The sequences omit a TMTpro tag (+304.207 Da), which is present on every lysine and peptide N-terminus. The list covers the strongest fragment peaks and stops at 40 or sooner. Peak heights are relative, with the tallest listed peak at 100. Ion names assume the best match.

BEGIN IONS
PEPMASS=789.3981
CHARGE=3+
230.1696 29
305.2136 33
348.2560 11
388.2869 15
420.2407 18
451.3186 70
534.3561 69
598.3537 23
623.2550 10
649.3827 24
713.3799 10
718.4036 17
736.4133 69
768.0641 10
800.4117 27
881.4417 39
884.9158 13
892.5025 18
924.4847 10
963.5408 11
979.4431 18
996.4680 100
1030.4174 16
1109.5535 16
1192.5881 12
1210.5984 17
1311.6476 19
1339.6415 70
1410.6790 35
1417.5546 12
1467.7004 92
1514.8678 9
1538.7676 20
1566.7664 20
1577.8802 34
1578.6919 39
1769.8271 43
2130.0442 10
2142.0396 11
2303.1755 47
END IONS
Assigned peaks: y1 (451.3186), y2 (598.3537), y3 (713.3799), y4 (800.4117), b1 (420.2407), b4 (881.4417), b5 (996.4680), b6 (1109.5535), b7 (1210.5984), b8 (1339.6415), b9 (1410.6790), b10 (1467.7004), b11 (1566.7664), b13^2+ (884.9158), y2-CH4SO (534.3561), y3-CH4SO (649.3827), y4-CH4SO (736.4133), y6-CH4SO (892.5025), y7-CH4SO (963.5408), b5-NH3 (979.4431), b7-H2O (1192.5881), a8 (1311.6476), a11 (1538.7676), p-CH4SO^3+ (768.0641), intact tag (305.2136)
Potential peptides:
* DRW[Trp->Kynurenin]DDLTEAGVSDM[Oxidation]K | 85%
* something else | 15%
Modified residues: oxidation to kynurenine on W3 and oxidation on M14 | Calculated monoisotopic mass: 2365.1717 Da | Error: +0.3 ppm | Intensity explained: 73% | Bonds covered: 12 of 14 | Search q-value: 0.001 | Protein match: Podocalyxin (Podxl, Q9R0M4) | Protein positions: 375-389 | Protein's organism: Mus musculus

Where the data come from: The material is from Mus musculus. The sample: strain: C57BL/6J; genotype: wild type; mixed in run: ages 6, 15, 24 and 30 months. Proteins were subjected to digestion with trypsin. Mass spectrometer: Orbitrap Fusion Lumos.